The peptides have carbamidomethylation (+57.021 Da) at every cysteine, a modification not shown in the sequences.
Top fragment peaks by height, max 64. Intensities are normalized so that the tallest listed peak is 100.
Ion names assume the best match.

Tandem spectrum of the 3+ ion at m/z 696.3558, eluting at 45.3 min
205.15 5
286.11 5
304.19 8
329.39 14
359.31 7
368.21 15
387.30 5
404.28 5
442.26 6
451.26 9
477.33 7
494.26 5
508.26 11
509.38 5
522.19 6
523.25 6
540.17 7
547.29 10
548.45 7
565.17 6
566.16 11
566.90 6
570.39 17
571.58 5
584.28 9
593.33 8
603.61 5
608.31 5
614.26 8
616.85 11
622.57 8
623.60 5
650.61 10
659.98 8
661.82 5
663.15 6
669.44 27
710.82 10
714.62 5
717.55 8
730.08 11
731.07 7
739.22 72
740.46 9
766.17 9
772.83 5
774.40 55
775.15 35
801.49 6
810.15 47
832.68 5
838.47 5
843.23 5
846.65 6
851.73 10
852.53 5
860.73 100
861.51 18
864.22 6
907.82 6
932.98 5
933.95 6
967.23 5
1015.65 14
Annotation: 329.39 [y3 +PGR], 442.26 [y4 +I], 570.39 [y5 +K], 717.55 [y6 +F], 1015.65 [y9 +GIK], 566.16 [y10^2 +N(+0.98)], 616.85 [y11^2 +T], 659.98 [y12^2 +S], 710.82 [y13^2 +T], 739.22 [y14^2 +G], 774.40 [y15^2 +A], 810.15 [y16^2 +A], 860.73 [y17^2 +T], 205.15 [b2 +M(+15.99)G], 368.21 [b3 +Y], 540.17 [b5 +TA], 730.08 [y14-H2O^2], 851.73 [y17-H2O^2], 451.26 [b4-H2O], 522.19 [b5-H2O], 593.33 [b6-H2O], 838.47 [b9-H2O], 571.58 [y5 M+1]
Best hit: M(+15.99)GYTAAGTSTN(+0.98)GIKFKIPGR (probable)
PTMs: oxidation on M1 and deamidation on N11
Molecular formula: C91H147N25O29S
Theoretical neutral mass: 2086.0517 Da
Error: -2.9 ppm
Bond coverage: 14 of 19
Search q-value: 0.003
Order taken from the database: M1-G2, G12-K14, P18-R20

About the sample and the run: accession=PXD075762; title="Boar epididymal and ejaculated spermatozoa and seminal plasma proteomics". The sample under study is from Sus scrofa domesticus. Sample details: strain: Pietrain; material: epididymal spermatozoa; health: mature fertile; fraction: gel band 16; extract: SDS extraction, SDS-PAGE in-gel tryptic digest. Digestion was done with trypsin. Data were collected with CID fragmentation on LTQ Orbitrap Velos. Fragments were measured at unit resolution, so match them within 0.5 m/z.